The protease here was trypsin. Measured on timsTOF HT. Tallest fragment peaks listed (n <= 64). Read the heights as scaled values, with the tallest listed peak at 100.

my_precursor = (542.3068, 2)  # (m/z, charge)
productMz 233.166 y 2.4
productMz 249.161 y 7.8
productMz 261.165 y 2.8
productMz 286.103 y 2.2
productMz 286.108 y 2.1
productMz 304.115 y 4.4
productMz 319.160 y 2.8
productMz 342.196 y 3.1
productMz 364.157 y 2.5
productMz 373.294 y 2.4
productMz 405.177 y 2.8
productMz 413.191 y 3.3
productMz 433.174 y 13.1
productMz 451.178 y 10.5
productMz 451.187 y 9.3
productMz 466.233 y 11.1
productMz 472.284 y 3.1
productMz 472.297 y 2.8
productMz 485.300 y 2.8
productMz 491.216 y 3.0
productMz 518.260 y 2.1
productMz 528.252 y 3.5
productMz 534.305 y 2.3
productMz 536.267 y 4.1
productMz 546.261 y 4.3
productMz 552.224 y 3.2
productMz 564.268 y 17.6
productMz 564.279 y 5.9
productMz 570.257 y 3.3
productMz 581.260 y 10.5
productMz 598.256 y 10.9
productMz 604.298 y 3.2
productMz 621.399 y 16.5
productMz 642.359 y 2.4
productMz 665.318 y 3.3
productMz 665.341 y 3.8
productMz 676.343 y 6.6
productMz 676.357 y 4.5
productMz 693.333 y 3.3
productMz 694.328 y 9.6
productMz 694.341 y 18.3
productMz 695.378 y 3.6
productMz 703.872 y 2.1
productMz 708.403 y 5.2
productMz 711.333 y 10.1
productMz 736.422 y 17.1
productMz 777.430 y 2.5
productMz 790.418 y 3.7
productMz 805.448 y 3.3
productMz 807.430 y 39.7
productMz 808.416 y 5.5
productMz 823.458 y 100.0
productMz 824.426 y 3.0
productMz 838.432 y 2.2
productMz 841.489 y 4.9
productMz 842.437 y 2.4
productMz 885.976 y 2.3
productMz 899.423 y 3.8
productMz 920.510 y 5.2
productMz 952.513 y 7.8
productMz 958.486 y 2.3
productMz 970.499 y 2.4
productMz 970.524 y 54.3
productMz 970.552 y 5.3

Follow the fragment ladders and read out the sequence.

From precursor m/z 542.3068 and charge 2+, the neutral mass comes to 1082.599 Da.

In the y series, reading runs from the C-terminus and begins at water plus a proton (19.018):
y? 621.399: +602.381 = an unassigned stretch
y? 736.422: +115.023 = D
y? 823.458: +87.036 = S
y? 970.524: +147.066 = F
From the last y ion up to MH+: 113.08 = L/I

b series, N-terminal end first, starting from the mass of a proton (1.007):
b2 261.165: +260.158 = a gap that may be F + L/I (this step gives no order)
b? 564.268: +303.103 = an unassigned stretch
b? 711.333: +147.065 = F
b? 824.426: +113.093 = L/I
Subtracting water and the last b ion from MH+: 241.17 = a gap that may be K + L/I (this step gives no order)

From b 564.268, y 621.399 and the neutral mass: 101.05 = T

What the steps support is LFSDTFL<gap 241.17>; they leave the rest open. Any L could be I.

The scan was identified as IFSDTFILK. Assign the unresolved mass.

- LK: calculated 241.179, observed 241.17
Calculated mass 1082.601 Da; observed 1082.599 Da.

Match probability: 99%
Peak identities: 233.166 = a2, 261.165 = b2, 286.103 = int(SDT-H2O), 304.115 = int(SDT), 451.187 = int(FSDT), 546.261 = b5-H2O, 564.268 = b5, 621.399 = y5, 693.333 = b6-H2O, 711.333 = b6, 736.422 = y6, 805.448 = y7-H2O, 823.458 = y7, 824.426 = b7, 952.513 = y8-H2O, 970.524 = y8